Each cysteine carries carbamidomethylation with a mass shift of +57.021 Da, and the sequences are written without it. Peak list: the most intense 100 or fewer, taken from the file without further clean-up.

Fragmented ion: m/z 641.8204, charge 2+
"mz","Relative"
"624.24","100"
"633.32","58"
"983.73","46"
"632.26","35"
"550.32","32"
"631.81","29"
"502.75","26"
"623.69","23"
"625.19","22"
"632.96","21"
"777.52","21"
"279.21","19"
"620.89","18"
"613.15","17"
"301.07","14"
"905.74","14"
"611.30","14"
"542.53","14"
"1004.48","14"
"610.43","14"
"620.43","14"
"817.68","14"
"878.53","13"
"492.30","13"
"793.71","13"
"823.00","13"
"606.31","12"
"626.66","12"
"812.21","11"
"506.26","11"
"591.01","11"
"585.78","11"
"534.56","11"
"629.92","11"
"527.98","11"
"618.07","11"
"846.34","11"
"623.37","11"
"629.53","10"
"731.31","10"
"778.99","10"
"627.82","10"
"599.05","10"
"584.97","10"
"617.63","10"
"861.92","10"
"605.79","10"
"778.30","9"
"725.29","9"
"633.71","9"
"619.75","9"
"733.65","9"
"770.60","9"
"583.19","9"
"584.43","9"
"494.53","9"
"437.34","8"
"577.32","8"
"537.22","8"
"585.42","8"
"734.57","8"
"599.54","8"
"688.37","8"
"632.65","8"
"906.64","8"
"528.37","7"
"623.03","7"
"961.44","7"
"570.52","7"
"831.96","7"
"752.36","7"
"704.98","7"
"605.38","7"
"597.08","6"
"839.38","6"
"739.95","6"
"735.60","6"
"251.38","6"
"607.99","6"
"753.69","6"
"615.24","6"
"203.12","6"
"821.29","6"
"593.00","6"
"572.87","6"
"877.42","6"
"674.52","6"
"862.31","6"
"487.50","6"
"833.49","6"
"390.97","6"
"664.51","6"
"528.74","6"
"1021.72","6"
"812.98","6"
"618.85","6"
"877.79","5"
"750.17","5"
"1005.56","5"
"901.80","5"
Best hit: FMVQNIIDM(ox)R (confident, 99%)
Molecular formula: C55H91N15O16S2 | Theoretical neutral mass: 1281.6210 Da | Precursor mass error: +4.1 ppm | Matched intensity: 10% | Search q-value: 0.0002 | Measured neutral mass: 1281.626 Da
Assigned peaks: y(3) +DM(ox)R = 437.34, y(4) +I = 550.32, y(6) +NI = 777.52, y(8) +VQ = 1004.48, b(2) +FM = 279.21, b(4) +VQ = 506.26, b(5) +N = 620.43, y(8) isotope = 1005.56

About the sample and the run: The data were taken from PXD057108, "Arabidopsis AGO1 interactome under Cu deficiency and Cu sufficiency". Source species: Arabidopsis thaliana. Conditions of this sample: strain: Col-0; material: seedlings; time: 12 days growth; extract: Strep-Tactin affinity purification of TST-AGO1 complexes. The proteins underwent trypsin digestion. Instrument: Orbitrap Fusion (fragmentation by CID). Low-resolution MS/MS; allow 0.5 m/z on fragment masses.